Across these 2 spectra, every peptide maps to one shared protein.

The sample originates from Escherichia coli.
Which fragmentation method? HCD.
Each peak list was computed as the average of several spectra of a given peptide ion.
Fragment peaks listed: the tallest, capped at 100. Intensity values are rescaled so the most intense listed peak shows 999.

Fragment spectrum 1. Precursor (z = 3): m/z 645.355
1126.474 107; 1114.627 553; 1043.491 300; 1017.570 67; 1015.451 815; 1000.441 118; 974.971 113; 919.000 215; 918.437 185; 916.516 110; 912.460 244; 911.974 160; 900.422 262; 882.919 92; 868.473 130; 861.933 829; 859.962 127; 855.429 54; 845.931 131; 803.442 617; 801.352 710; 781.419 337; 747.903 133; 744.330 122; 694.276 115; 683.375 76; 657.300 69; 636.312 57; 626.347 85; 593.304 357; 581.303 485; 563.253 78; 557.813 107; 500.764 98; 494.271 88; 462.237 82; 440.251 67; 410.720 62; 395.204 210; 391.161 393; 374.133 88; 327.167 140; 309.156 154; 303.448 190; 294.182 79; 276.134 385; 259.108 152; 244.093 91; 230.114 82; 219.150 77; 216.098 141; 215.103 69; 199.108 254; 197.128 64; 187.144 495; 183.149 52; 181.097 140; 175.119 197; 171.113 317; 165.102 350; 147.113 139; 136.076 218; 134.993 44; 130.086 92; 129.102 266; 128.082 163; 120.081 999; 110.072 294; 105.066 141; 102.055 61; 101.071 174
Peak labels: y1+ +R 175.119; y5+ 593.304; y7+ +PI 803.442; y8+ +L 916.516; y9+ +T 1017.570; y10+ +P 1114.627; y10++ 557.813; y11++ +H 626.347; y14++ +TAA 747.903; y16++ +QL 868.473; y17++ +T 919.000; b2+ +PT 199.108; b3+ +Q 327.167; b4+ +L 440.251; b7+ +TAA 683.375; b8++ +H 410.720; y16-NH3++ 859.962; b2-H2O+ 181.097; b3-H2O+ 309.156; b10-H2O++ 500.764; a2+ 171.113; imm. Q 101.071; imm. H 110.072; imm. Y 136.076
Assignment: PTQLTAAHPTLPIPSYAR
P(correct): 99%

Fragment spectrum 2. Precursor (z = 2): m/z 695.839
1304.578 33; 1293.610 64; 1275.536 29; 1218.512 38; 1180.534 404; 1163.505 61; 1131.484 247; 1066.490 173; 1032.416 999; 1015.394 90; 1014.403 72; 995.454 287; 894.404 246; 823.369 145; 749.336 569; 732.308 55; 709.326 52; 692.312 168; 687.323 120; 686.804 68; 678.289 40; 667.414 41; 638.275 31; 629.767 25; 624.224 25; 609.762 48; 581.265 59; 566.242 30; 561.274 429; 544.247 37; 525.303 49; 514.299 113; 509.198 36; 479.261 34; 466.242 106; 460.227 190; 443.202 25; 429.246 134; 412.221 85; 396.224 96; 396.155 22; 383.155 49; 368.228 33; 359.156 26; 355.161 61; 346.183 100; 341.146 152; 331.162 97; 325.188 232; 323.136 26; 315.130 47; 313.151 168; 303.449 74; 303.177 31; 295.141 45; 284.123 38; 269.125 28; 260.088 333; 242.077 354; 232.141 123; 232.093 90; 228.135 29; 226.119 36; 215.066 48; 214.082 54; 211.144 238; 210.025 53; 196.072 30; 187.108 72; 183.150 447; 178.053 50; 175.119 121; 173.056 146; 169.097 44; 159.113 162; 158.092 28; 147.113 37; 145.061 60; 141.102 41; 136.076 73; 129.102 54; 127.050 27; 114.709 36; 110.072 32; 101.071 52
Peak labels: y1+ +R 175.119; y2+ +Q 303.177; y3+ +Y 466.242; y4+ +D 581.265; y5+ +Q 709.326; y6+ +N 823.369; y7+ +A 894.404; y8+ +T 995.454; y9+ +A 1066.490; y10+ +N 1180.534; y11+ +L 1293.610; b2+ +PL 211.144; b3+ +N 325.188; b4+ +A 396.224; y1-NH3+ 158.092; y10-NH3+ 1163.505; b5-H2O+ 479.261; a2+ 183.150; a4+ 368.228; parent-NH3++ 687.323; imm. Q 101.071; imm. Y 136.076
Assignment: PLNATANQDYQR
P(correct): 99%

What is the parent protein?
Endolytic peptidoglycan transglycosylase RlpA (rlpA, P10100).

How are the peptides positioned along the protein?
PLNATANQDYQR (52-63), PTQLTAAHPTLPIPSYAR (103-120).

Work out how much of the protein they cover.
Of 362 residues, they cover 30 (8%).